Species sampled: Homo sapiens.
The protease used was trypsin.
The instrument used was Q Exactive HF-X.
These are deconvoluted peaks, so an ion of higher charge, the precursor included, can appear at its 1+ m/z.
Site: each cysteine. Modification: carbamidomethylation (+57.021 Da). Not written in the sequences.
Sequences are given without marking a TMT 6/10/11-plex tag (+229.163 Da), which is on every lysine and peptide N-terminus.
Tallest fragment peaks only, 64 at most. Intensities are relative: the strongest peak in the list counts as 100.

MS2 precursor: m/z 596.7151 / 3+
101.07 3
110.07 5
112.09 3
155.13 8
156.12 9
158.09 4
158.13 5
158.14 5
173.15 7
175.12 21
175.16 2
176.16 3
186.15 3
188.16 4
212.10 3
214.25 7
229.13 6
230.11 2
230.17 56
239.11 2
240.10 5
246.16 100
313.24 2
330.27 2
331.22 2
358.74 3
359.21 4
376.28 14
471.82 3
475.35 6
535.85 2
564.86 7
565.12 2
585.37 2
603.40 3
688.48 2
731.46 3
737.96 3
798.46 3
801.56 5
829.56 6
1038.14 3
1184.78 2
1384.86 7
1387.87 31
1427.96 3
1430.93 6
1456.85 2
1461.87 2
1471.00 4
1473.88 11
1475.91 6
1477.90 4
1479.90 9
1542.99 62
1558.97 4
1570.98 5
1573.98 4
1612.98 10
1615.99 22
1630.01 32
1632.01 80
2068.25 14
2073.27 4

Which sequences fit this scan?
- EKLLQKDAR [0.99]

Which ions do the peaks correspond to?
101.07 imm. Q
112.09 imm. R-NH3
158.09 y1-NH3
175.12 y1
229.13 y2-NH3
230.17 intact tag
246.16 y2
331.22 a1
358.74 b2^2
359.21 b1
471.82 b4^2
535.85 b5^2
688.48 a2
801.56 a3
829.56 b3
1427.96 b6
1542.99 b7

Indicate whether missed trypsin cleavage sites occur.
The missed-cleavage count is 2, with no cut after K2 and K6.